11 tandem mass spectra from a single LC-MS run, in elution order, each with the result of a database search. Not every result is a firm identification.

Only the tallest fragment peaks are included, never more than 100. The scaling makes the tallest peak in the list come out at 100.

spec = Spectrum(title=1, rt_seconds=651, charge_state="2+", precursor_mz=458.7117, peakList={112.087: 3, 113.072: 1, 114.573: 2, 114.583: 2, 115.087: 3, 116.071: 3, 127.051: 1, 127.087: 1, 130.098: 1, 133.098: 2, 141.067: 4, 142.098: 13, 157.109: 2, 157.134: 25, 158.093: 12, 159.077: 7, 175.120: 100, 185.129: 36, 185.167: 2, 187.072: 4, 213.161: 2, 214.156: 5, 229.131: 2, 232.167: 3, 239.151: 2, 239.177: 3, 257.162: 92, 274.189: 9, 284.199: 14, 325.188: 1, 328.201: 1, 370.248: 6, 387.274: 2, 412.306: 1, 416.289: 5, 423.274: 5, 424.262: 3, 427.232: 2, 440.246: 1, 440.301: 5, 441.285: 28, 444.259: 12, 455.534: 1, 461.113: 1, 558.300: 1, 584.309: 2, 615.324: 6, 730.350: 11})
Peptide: GEDGNP(+15.99)GVR - 75%; something else - 25%
Peak annotations:
ion	m/z
y1	175.120
y2	274.189
y4	444.259
y5	558.300
y6	615.324
y7	730.350
b2	187.072
y1-H2O	157.109
y1-NH3	158.093
y2-NH3	257.162
y4-NH3	427.232
a2	159.077
imm(R-NH3)	112.087

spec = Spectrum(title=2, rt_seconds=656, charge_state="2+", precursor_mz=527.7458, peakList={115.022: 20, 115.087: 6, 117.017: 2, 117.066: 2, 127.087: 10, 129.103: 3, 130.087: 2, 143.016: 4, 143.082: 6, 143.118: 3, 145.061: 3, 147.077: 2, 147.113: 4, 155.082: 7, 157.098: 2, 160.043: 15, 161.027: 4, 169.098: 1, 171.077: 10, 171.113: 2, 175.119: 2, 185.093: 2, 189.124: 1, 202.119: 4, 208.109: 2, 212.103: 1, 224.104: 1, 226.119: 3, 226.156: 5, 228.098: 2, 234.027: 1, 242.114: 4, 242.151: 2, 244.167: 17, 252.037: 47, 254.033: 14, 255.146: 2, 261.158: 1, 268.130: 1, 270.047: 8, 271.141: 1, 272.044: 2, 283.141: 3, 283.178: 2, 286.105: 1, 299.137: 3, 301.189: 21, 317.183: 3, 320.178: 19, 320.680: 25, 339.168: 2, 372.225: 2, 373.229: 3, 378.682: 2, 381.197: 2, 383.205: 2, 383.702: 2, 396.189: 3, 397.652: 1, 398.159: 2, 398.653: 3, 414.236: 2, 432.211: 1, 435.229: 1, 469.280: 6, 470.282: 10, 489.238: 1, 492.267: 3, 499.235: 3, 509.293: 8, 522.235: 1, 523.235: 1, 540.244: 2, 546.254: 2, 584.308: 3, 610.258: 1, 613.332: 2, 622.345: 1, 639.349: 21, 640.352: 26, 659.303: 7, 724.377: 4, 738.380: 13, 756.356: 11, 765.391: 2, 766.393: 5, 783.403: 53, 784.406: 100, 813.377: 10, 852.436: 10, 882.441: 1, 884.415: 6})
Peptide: GP(+15.99)AGPP(+15.99)GGP(+15.99)GDK - 40%; something else - 60%
Peak annotations:
ion	m/z
y1	147.113
y4	432.211
y5	489.238
y6	546.254
y7	659.303
y8	756.356
y8++	378.682
y9	813.377
y10	884.415
y11++	499.235
b2	171.077
b3	242.114
b4	299.137
b5	396.189
y1-H2O	129.103
y1-NH3	130.087
b3-H2O	224.104
a2	143.082
a4	271.141

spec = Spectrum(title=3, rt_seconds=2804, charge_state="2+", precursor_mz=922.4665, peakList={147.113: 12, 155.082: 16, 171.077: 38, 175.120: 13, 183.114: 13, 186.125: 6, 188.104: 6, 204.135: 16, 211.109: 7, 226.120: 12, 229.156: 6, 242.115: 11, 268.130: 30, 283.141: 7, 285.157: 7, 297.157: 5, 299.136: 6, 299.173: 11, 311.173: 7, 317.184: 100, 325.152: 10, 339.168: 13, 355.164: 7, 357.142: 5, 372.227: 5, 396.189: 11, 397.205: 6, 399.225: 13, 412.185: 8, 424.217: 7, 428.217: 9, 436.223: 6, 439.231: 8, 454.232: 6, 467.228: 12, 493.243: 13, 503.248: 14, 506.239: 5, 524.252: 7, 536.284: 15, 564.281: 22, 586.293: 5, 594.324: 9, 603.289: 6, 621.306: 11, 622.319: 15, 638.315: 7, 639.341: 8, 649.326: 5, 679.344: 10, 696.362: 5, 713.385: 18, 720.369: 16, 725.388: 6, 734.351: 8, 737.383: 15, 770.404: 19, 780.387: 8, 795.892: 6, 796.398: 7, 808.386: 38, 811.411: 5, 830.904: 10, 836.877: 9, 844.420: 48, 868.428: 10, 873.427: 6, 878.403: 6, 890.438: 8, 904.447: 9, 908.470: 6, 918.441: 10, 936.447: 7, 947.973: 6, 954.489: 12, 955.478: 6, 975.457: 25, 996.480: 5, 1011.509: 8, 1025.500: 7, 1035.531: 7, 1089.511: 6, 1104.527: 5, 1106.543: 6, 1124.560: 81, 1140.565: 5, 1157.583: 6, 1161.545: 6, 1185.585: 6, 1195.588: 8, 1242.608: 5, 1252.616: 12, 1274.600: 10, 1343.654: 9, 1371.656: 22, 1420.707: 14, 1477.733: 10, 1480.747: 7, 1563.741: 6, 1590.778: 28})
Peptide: VGPP(+15.99)GPAGAP(+15.99)GP(+15.99)AGPLGEP(+15.99)GK - 75%; something else - 25%
Peak annotations:
ion	m/z
y1	147.113
y2	204.135
y3	317.184
y5	503.248
y7	713.385
y8	770.404
y10	954.489
y11	1011.509
y12	1124.560
y13	1195.588
y14	1252.616
y16	1420.707
y17	1477.733
y18	1590.778
y18++	795.892
y19++	844.420
b5	424.217
b8	649.326
b9	720.369
b11	890.438
y2-H2O	186.125
y3-H2O	299.173
y4-H2O	428.217
y7-NH3	696.362
y12-H2O	1106.543
internal GPA	226.120
internal GAP(+15.99)	242.115
internal GPP(+15.99)	268.130
internal GPAG	283.141
internal PAGA	297.157
internal GAP(+15.99)G	299.136
internal GPP(+15.99)G	325.152
internal P(+15.99)GPA	339.168
internal AP(+15.99)GP(+15.99)	355.164
internal GEP(+15.99)G	357.142
internal P(+15.99)GPAG	396.189
internal P(+15.99)GP(+15.99)AG	412.185
internal PP(+15.99)GPA	436.223
internal P(+15.99)GPAGA	467.228
internal PP(+15.99)GPAG	493.243
y18++ isotope	796.398

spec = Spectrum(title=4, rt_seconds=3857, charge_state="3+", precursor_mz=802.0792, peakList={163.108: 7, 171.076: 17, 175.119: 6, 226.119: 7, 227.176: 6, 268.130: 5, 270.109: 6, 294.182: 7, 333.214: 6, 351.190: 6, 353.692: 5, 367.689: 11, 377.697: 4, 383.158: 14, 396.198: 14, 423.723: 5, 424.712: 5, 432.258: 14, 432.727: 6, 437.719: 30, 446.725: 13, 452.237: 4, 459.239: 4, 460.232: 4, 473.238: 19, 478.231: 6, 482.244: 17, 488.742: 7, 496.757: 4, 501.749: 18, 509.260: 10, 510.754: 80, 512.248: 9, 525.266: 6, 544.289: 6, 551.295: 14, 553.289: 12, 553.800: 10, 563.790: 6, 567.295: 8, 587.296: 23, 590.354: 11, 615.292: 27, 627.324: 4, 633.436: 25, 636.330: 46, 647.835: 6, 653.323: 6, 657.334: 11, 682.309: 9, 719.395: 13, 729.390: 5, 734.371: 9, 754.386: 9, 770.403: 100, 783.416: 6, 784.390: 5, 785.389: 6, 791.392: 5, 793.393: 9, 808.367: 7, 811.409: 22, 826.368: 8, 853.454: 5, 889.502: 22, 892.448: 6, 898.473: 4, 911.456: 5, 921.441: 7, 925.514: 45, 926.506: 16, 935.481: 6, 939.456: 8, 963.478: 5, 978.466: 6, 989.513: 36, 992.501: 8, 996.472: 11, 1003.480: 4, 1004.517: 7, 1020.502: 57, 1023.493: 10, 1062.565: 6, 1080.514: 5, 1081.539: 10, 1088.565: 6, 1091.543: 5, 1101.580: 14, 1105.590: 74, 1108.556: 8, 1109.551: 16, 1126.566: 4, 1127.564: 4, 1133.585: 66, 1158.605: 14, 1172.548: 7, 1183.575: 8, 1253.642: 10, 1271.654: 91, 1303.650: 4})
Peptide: no reliable match

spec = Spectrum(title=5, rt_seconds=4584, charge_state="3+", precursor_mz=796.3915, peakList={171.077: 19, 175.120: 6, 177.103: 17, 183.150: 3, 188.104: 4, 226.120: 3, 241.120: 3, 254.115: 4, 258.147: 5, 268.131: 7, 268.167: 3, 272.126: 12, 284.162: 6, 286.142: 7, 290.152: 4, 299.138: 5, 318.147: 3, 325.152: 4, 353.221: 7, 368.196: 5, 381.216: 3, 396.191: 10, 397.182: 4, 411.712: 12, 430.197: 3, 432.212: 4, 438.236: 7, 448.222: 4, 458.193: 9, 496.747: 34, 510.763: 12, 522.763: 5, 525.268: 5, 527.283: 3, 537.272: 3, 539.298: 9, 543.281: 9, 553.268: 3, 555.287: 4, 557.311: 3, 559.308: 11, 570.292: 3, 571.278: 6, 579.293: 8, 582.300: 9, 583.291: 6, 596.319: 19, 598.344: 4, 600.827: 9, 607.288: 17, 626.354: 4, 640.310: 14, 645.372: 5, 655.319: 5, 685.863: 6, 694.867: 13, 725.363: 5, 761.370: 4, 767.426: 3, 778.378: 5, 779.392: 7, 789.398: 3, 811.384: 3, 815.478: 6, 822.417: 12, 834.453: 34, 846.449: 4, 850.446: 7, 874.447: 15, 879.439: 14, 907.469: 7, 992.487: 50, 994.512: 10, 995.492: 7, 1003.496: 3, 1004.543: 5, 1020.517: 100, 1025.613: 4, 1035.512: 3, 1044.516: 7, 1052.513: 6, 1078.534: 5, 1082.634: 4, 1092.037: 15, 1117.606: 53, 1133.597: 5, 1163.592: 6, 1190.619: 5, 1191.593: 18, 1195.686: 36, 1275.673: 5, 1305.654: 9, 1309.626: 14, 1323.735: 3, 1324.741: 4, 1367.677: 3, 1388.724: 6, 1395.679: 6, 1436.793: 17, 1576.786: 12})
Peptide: GFP(+15.99)GLEGHPGLP(+15.99)GFP(+15.99)GPEGPP(+15.99)GPR - 65%; something else - 35%
Peak annotations:
ion	m/z
y1	175.120
y5	539.298
y6	596.319
y7	725.363
y8	822.417
y8++	411.712
y9	879.439
y10	992.487
y10++	496.747
y13	1309.626
y13++	655.319
y16	1576.786
y21++	1035.512
y22++	1092.037
b3	318.147
b8	811.384
b11	1078.534
b12	1191.593
b14	1395.679
y6-NH3	579.293
a2	177.103
a3	290.152
a12	1163.592
a14	1367.677
internal P(+15.99)GP	268.131
internal PGL	268.167
internal P(+15.99)GL	284.162
internal GPP(+15.99)G	325.152
internal PGLP(+15.99)	381.216
internal PGLP(+15.99)G	438.236
internal P(+15.99)GLEGH	607.288

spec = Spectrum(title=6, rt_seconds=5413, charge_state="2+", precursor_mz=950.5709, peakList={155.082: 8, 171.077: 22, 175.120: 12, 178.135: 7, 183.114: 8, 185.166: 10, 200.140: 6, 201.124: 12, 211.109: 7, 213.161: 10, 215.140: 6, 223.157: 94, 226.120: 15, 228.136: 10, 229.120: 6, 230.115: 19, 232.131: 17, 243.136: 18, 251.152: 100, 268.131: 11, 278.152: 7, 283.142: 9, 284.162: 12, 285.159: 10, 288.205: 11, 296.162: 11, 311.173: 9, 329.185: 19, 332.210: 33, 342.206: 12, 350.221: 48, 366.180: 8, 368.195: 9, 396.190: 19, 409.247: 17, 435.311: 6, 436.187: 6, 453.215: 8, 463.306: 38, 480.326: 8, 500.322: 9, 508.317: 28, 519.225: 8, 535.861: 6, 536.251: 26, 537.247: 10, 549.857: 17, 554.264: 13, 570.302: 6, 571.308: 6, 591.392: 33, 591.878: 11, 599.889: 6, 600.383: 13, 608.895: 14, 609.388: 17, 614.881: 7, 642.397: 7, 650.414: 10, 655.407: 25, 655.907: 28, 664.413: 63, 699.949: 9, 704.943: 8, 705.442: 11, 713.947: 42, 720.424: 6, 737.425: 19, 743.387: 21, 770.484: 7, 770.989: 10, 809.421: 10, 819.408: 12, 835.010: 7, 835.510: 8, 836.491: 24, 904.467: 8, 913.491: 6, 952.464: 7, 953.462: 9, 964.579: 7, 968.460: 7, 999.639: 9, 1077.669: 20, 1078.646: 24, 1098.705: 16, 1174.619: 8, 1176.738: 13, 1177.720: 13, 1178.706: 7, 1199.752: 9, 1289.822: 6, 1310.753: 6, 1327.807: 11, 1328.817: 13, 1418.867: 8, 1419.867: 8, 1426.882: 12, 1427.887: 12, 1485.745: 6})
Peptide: HIVLKPPTIVTQVIEVN - 99%
Peak annotations:
ion	m/z
y2	232.131
b2	251.152
b3	350.221
b4	463.306
b9	999.639
b9++	500.322
b10	1098.705
b10++	549.857
b11	1199.752
b11++	600.383
b12	1327.807
b12++	664.413
b13	1426.882
b13++	713.947
b14++	770.484
b15++	835.010
b3-H2O	332.210
b12-H2O++	655.407
b13-H2O++	704.943
b13-NH3++	705.442
a2	223.157
a4	435.311
internal VT-H2O	183.114
internal IV-CO	185.166
internal QV-CO	200.140
internal VT	201.124
internal EV-H2O	211.109
internal IV	213.161
internal TI	215.140
internal QV	228.136
internal EV	229.120
internal TQ	230.115
internal IE	243.136
internal PPT-H2O	278.152
internal PPT	296.162
internal VTQ-H2O	311.173
internal VTQ	329.185
internal VIE	342.206
internal PPTI	409.247
internal PPTIV	508.317
b12-H2O++ isotope	655.907
b14++ isotope	770.989
b15++ isotope	835.510
b12 isotope	1328.817
b13 isotope	1427.887

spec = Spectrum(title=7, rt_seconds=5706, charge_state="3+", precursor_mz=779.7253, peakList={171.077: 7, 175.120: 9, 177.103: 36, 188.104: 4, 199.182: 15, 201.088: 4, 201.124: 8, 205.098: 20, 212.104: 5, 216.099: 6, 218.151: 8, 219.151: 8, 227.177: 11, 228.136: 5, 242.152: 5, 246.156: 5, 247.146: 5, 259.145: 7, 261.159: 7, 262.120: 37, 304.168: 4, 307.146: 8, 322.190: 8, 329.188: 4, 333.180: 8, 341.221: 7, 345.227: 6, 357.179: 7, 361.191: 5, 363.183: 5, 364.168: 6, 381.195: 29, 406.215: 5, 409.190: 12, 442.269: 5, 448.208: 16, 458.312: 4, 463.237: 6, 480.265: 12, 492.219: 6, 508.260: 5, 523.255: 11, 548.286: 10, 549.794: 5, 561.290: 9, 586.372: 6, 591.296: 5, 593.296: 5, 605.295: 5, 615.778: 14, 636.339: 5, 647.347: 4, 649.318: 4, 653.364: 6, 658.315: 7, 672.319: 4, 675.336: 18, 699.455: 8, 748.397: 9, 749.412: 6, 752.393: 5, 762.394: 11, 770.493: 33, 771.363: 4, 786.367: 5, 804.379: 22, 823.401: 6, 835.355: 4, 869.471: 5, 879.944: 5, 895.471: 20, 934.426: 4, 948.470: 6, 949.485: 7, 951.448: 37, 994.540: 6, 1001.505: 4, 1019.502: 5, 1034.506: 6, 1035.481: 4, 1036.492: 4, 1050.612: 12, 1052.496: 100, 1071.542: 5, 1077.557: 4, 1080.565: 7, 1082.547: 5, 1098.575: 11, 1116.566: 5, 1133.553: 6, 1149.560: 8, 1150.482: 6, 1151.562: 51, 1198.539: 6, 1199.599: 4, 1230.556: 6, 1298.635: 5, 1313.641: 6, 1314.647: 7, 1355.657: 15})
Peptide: AELQHIATDDNLVFTVPEFR, carrying a sodium ion in place of a proton (+21.982 Da) at an undetermined site - 40%; something else - 60%
Peak annotations:
ion	m/z
y1	175.120
y2	322.190
y4	548.286
y5	647.347
y6	748.397
y7	895.471
y8	994.540
y14++	823.401
y15++	879.944
y16++	948.470
y17+++	675.336
y19++	1133.553
b2	201.088
b11	1230.556
b11++	615.778
b12++	672.319

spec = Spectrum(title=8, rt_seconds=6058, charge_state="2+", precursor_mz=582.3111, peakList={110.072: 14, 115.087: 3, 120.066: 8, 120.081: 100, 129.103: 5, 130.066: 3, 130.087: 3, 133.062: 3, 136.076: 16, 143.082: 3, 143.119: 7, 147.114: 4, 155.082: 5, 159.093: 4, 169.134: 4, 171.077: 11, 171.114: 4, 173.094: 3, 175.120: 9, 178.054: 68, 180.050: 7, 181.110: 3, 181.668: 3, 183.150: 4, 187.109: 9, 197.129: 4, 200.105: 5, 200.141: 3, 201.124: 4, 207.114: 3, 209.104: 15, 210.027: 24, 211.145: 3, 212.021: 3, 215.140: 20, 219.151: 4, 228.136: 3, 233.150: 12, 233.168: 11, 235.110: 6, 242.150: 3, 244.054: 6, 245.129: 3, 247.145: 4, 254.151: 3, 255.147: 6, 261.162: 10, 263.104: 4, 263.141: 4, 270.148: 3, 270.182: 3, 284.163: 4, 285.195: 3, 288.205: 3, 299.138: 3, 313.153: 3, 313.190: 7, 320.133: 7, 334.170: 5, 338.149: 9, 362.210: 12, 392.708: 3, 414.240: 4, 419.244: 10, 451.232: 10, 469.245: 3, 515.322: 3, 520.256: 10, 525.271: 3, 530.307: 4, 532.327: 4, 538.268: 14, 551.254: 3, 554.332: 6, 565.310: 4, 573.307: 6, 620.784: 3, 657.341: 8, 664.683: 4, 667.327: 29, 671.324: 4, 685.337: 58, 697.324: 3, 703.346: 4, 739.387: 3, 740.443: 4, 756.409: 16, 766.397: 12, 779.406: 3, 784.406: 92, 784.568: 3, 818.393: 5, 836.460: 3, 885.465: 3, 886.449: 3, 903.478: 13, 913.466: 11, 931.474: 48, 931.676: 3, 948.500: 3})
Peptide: HAELSFVFLT - 99%
Peak annotations:
ion	m/z
y1	120.066
y2	233.150
b2	209.104
b3	338.149
b4	451.232
b5	538.268
b6	685.337
b7	784.406
b7++	392.708
b8	931.474
y2-H2O	215.140
y3-H2O	362.210
b3-H2O	320.133
b5-H2O	520.256
b6-H2O	667.327
b6-H2O++	334.170
b7-H2O	766.397
b8-H2O	913.466
a2	181.110
a6	657.341
a7	756.409
a8	903.478
precursor-H2O++	573.307
internal LS	201.124
internal SF-CO	207.114
internal FV-CO	219.151
internal FL-CO	233.168
internal SF	235.110
internal FV	247.145
internal FL	261.162
imm(H)	110.072
imm(F)	120.081

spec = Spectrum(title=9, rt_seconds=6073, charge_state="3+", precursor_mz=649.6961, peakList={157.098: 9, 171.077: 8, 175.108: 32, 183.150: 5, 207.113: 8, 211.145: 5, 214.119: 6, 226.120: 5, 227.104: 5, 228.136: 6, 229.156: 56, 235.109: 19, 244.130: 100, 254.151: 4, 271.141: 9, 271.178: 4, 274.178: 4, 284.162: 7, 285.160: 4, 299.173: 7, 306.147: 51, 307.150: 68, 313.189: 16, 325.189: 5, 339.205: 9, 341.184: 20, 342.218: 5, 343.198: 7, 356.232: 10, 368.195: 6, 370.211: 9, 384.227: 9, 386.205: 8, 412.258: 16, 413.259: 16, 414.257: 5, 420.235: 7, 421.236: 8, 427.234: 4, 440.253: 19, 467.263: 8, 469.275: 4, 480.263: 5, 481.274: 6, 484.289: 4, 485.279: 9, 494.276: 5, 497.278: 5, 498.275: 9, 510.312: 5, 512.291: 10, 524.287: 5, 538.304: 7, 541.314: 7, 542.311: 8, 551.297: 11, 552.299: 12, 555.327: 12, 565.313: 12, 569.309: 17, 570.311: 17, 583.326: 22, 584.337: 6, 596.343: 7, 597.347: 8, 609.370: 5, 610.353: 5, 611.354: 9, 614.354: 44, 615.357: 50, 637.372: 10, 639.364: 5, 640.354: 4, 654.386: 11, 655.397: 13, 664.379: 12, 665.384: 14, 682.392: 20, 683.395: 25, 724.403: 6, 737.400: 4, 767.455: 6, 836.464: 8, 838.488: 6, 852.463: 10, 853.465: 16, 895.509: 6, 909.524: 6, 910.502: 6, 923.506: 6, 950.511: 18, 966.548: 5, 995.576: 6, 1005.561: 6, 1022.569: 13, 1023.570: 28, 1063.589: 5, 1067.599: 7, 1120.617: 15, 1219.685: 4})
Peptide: AGAGLGGVPGVGGLGVSAGAVVPQ - 90%
Peak annotations:
ion	m/z
y2	244.130
y3	343.198
b5	370.211
b6	427.234
b8	583.326
b10	737.400
b11	836.464
b13	950.511
b14	1063.589
b15	1120.617
b16	1219.685
y2-H2O	226.120
y2-NH3	227.104
y3-H2O	325.189
b8-H2O	565.313
a5	342.218
a8	555.327

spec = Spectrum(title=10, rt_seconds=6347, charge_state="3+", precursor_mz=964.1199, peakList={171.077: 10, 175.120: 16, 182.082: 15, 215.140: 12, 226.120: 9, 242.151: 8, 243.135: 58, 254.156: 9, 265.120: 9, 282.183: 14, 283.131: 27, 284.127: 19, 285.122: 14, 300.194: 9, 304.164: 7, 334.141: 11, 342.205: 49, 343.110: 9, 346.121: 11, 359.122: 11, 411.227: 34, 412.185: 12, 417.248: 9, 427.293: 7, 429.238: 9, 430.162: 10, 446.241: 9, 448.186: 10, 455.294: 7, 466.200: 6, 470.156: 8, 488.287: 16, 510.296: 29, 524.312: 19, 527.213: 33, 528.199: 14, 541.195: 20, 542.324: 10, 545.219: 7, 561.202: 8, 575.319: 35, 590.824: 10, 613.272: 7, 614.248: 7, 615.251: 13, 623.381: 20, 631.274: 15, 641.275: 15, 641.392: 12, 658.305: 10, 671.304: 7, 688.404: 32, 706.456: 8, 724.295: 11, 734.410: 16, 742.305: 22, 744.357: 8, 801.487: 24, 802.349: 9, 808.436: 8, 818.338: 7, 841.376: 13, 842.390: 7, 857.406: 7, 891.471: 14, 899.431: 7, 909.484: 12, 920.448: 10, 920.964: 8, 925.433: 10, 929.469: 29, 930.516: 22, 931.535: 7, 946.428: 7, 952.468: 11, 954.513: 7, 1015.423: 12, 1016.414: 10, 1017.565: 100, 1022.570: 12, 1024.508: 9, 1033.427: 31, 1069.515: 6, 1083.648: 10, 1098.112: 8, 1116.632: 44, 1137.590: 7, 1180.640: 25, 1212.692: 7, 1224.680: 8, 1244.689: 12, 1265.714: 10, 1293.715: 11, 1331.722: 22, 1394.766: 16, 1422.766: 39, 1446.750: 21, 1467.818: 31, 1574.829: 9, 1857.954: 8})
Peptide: QAC(+57.02)GQLC(+57.02)SGAPGEQDSQVSEILSALER - 99%
Peak annotations:
ion	m/z
y1	175.120
y2	304.164
y3	417.248
y4	488.287
y5	575.319
y6	688.404
y7	801.487
y9	1017.565
y10	1116.632
y11	1244.689
y12	1331.722
y13	1446.750
y14	1574.829
y17	1857.954
y17++	929.469
b5	545.219
b6	658.305
b7	818.338
b10	1033.427
y17-NH3++	920.964
b3-NH3	343.110
b5-H2O	527.213
b5-NH3	528.199
b6-NH3	641.275
b10-H2O	1015.423
b10-NH3	1016.414
internal GAP	226.120
internal PGE	284.127
internal C(+57.02)GQ	346.121
internal PGEQ	412.185
internal VSEI	429.238
internal GEQD	430.162
internal PGEQDS	614.248

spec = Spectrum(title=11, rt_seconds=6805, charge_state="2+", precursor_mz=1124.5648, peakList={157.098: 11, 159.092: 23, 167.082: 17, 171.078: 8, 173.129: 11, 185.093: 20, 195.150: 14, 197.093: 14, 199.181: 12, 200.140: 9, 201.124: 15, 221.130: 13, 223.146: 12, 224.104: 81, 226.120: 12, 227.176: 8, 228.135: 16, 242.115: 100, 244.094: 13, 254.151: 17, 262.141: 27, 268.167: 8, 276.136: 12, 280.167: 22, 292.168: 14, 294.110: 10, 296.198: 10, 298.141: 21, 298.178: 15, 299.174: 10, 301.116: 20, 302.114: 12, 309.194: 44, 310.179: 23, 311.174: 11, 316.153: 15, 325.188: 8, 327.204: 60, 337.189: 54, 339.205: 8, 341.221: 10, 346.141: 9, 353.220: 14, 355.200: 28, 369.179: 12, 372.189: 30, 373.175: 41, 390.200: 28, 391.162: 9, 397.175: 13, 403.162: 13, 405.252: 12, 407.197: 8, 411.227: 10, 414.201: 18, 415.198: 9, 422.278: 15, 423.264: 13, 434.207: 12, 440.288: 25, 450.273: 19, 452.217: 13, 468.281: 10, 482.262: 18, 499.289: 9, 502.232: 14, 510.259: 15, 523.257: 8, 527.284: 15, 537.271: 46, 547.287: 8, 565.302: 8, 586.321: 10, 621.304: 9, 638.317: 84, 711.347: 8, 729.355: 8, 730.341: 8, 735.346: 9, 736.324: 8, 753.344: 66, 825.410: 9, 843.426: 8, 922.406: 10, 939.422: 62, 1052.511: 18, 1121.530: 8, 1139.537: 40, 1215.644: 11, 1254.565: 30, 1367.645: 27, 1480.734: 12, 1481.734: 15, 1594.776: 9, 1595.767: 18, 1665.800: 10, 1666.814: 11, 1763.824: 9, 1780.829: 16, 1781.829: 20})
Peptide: GPSLLNAN(+0.98)LLDSLWDTFQN(+0.98)K - 85%; GPSLLN(+0.98)ANLLDSLWDTFQN(+0.98)K - 10%
Positional isomers that this scan does not fully resolve.
Peak annotations, taking the likeliest candidate:
ion	m/z
y2	262.141
y3	390.200
y4	537.271
y5	638.317
y6	753.344
y7	939.422
y8	1052.511
y9	1139.537
y10	1254.565
y11	1367.645
y12	1480.734
y13	1595.767
y14	1666.814
y15	1780.829
b3	242.115
b4	355.200
b5	468.281
y3-H2O	372.189
y3-NH3	373.175
y6-NH3	736.324
y7-NH3	922.406
y9-H2O	1121.530
y15-NH3	1763.824
b3-H2O	224.104
b4-H2O	337.189
b5-H2O	450.273
b6-NH3	565.302
a4	327.204
a5	440.288
internal PS-CO	157.098
internal PS-H2O	167.082
internal SL-CO	173.129
internal PS	185.093
internal LL-CO	199.181
internal LN-CO	200.140
internal SL	201.124
internal LL	227.176
internal LN	228.135
internal QN(+0.98)	244.094
internal FQ	276.136
internal PSL-H2O	280.167
internal LDS-H2O	298.141
internal PSL	298.178
internal LNA	299.174
internal NAN(+0.98)	301.116
internal WD	302.114
internal LDS	316.153
internal LLN	341.221
internal FQN(+0.98)	391.162
internal WDT	403.162
internal LNAN(+0.98)	414.201
internal LWD	415.198
internal DSLW	502.232
imm(W)	159.092
y12 isotope	1481.734
y15 isotope	1781.829

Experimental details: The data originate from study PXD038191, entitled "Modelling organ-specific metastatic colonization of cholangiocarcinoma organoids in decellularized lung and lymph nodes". Taxon: Homo sapiens. Sample conditions: material: decellularized lung tissue. The proteins underwent trypsin digestion. The spectra come from Orbitrap Fusion Lumos, and fragmentation was by HCD.